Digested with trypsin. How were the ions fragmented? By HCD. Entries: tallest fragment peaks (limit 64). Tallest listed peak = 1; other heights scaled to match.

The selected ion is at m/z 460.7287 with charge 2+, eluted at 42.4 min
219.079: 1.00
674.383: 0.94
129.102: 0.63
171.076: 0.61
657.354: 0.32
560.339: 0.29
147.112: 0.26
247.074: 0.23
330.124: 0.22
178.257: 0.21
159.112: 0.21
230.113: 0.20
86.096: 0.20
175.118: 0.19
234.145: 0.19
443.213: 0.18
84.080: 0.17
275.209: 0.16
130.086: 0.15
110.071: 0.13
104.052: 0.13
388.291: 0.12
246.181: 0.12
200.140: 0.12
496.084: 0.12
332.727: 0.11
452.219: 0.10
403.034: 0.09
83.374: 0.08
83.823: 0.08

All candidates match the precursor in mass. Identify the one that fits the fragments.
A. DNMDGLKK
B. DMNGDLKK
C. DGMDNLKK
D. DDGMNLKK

B, peptide DMNGDLKK. b and y ions matched in the spectrum: 4 for A, 6 for B, 3 for C and 3 for D.

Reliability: almost certain, 99%
Peak annotations:
147.112 y1
275.209 y2
388.291 y3
560.339 y5
674.383 y6
247.074 b2
129.102 y1-H2O
130.086 y1-NH3
657.354 y6-NH3
219.079 a2
452.219 precursor-NH3++
84.080 Imm-K-NH3
86.096 Imm-L/I
104.052 Imm-M